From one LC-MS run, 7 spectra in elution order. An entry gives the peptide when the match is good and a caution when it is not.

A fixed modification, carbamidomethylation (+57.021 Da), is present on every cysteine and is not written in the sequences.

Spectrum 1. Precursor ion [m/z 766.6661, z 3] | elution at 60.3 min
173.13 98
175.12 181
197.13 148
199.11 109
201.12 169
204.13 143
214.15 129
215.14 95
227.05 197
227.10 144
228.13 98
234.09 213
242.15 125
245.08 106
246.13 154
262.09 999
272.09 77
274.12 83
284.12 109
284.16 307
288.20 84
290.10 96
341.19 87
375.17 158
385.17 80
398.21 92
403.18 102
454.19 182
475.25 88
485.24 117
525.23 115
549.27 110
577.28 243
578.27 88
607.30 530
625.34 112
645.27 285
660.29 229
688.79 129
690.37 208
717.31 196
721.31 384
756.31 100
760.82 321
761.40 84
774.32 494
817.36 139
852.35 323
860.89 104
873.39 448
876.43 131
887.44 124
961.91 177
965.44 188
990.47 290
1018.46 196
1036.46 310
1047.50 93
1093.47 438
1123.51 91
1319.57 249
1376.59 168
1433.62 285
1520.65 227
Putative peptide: TCLSDSLSGGPEGYVECSGHGK as its M+1 isotope (0.99)
Monoisotopic mass: 2295.9736 Da
Peak identities:
  204.13 y2
  341.19 y3
  398.21 y4
  645.27 y6
  774.32 y7
  873.39 y8
  1036.46 y9
  1093.47 y10
  1319.57 y12
  660.29 y12²⁺
  1376.59 y13
  688.79 y13²⁺
  1433.62 y14
  717.31 y14²⁺
  1520.65 y15
  760.82 y15²⁺
  817.36 y16²⁺
  860.89 y17²⁺
  961.91 y19²⁺
  1018.46 y20²⁺
  262.09 b2
  375.17 b3
  756.31 y7-H2O
  234.09 a2
  173.13 LS-CO internal
  199.11 PE-CO internal
  201.12 LS internal
  227.10 PE internal
  246.13 CL-CO internal
  272.09 SDS-H2O internal
  274.12 CL internal
  284.12 GPE internal
  290.10 SDS internal
  403.18 LSDS internal

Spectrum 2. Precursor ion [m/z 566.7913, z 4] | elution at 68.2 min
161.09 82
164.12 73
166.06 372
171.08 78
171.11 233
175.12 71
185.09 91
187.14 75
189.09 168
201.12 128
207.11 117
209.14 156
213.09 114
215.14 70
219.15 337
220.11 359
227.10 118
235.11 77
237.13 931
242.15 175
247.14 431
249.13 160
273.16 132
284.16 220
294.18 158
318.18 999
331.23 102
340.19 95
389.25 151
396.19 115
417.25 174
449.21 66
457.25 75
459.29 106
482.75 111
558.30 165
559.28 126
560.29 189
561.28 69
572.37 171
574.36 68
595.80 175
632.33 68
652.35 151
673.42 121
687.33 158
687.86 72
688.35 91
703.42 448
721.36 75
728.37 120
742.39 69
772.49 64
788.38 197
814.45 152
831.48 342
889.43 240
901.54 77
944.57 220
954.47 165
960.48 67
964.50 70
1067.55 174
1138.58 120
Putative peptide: VHPDPLHPAPELATTETYFK as its M+1 isotope (0.99)
Monoisotopic mass: 2262.1321 Da
Peak identities:
  294.18 y2
  457.25 y3
  558.30 y4
  687.33 y5
  788.38 y6
  889.43 y7
  960.48 y8
  237.13 b2
  449.21 b4
  964.50 b9
  482.75 b9²⁺
  595.80 b11²⁺
  652.35 b12²⁺
  687.86 b13²⁺
  209.14 a2
  340.19 PEL internal

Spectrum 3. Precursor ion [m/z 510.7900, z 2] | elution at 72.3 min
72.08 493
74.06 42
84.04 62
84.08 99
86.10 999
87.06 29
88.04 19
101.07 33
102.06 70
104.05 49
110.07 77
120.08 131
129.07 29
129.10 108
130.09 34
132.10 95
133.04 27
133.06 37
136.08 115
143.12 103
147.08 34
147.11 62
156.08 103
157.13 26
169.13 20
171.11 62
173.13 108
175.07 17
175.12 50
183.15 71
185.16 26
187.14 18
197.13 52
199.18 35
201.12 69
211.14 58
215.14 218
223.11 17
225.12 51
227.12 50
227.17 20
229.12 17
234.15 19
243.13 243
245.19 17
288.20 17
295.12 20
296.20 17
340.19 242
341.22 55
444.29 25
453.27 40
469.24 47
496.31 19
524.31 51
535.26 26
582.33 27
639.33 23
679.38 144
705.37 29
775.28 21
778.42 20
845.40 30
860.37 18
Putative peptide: ELVPLELAH (0.99)
Monoisotopic mass: 1019.5651 Da
Peak identities:
  156.08 y1
  227.12 y2
  340.19 y3
  469.24 y4
  582.33 y5
  679.38 y6
  243.13 b2
  225.12 b2-H2O
  102.06 a1
  215.14 a2
  169.13 VP-CO internal
  183.15 PL-CO internal
  197.13 VP internal
  211.14 PL internal
  453.27 PLEL internal
  524.31 PLELA internal
  72.08 V immonium
  84.04 E-H2O immonium
  86.10 L/I immonium
  110.07 H immonium

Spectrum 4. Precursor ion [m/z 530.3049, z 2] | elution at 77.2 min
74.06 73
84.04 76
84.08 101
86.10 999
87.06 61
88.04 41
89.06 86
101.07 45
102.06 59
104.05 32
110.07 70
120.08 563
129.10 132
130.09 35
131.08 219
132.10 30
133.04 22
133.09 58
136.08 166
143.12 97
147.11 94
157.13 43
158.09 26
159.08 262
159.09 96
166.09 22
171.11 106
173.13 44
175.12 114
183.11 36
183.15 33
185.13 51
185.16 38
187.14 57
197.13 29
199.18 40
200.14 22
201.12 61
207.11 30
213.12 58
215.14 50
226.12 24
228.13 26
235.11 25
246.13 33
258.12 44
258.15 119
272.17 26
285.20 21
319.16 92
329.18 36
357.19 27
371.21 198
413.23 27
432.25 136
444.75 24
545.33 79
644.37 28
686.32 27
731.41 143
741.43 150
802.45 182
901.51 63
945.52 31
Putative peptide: LGFPQDLIR as its M+1 isotope (0.70); other (0.30)
Peak identities:
  175.12 y1
  644.37 y5
  741.43 y6
  371.21 y6²⁺
  444.75 y7²⁺
  945.52 y8
  171.11 b2
  158.09 y1-NH3
  143.12 a2
  226.12 PQ internal
  84.04 Q-NH3 immonium
  86.10 L/I immonium
  88.04 D immonium
  101.07 Q immonium
  120.08 F immonium

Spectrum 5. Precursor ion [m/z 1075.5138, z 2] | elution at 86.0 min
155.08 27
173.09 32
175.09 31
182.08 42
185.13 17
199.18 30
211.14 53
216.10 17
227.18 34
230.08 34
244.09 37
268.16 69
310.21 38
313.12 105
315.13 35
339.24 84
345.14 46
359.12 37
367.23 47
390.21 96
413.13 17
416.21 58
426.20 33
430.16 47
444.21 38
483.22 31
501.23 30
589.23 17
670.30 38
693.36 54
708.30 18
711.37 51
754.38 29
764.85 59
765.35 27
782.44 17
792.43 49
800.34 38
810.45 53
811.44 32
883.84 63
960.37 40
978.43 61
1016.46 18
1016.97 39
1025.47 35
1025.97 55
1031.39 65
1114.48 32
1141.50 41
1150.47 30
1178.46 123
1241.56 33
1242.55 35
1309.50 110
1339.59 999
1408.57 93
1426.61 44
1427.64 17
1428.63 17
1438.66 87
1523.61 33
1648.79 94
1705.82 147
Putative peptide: ATDGVGPLVPTYWSEADSGAR as its M+1 isotope (0.99)
Monoisotopic mass: 2148.0124 Da
Peak identities:
  390.21 y4
  978.43 y9
  1141.50 y10
  1242.55 y11
  1339.59 y12
  670.30 y12²⁺
  1438.66 y13
  1648.79 y15
  1705.82 y16
  173.09 b2
  345.14 b4
  444.21 b5
  501.23 b6
  711.37 b8
  810.45 b9
  155.08 b2-H2O
  426.20 b5-H2O
  483.22 b6-H2O
  693.36 b8-H2O
  792.43 b9-H2O
  416.21 a5
  782.44 a9
  211.14 PL internal
  216.10 SGA internal
  268.16 GPL internal
  310.21 PLV internal
  367.23 VGPL internal

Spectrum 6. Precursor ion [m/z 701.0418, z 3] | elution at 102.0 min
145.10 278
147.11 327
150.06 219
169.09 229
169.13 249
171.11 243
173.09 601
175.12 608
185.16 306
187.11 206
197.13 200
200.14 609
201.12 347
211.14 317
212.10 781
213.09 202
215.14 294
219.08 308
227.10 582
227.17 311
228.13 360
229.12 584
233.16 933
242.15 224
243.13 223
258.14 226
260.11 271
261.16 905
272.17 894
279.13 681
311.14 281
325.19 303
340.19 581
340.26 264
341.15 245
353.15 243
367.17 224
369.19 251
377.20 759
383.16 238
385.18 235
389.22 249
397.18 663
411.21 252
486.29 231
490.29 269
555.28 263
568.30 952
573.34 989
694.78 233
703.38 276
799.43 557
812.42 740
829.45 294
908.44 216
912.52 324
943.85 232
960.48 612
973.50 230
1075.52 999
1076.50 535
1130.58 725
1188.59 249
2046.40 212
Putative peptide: LFLQAPEILDMQPNITEK as its M+1 isotope (0.99)
Monoisotopic mass: 2099.0973 Da
Peak identities:
  147.11 y1
  377.20 y3
  490.29 y4
  829.45 y7
  960.48 y8
  1075.52 y9
  1188.59 y10
  261.16 b2
  573.34 b5
  799.43 b7
  912.52 b8
  258.14 y2-H2O
  812.42 y7-NH3
  233.16 a2
  325.19 PNI internal
  340.19 PEI internal
  389.22 FLQ internal
  555.28 PNITE internal
  568.30 PEILD internal

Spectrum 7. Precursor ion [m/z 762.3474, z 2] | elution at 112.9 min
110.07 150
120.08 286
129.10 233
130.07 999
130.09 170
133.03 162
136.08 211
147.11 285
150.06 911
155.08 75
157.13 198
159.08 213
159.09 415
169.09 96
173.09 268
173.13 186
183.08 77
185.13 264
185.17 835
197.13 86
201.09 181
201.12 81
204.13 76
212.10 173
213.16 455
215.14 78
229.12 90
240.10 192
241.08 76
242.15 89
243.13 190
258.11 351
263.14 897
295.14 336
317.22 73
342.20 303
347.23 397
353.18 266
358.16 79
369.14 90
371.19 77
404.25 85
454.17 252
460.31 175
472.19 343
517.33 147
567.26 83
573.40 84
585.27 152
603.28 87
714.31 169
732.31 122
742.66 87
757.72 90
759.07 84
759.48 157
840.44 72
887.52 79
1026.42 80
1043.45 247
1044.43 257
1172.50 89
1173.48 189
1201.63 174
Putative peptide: EAGMTLENGWTALM (0.90)
Monoisotopic mass: 1522.6796 Da
Peak identities:
  150.06 y1
  263.14 y2
  201.09 b2
  258.11 b3
  603.28 b6
  183.08 b2-H2O
  240.10 b3-H2O
  472.19 b5-H2O
  585.27 b6-H2O
  714.31 b7-H2O
  1172.50 b11-H2O
  1173.48 b11-NH3
  173.09 a2
  159.09 W immonium

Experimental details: Sample source (organism): Giardia lamblia ATCC 50803. Conditions of this sample: material: trophozoite cells; medium: TYI-S-33; strain: WB-C6; genotype: parental, metronidazole sensitive. The proteins were cleaved with trypsin. Fragmentation was carried out by HCD, with Q Exactive Plus as the instrument.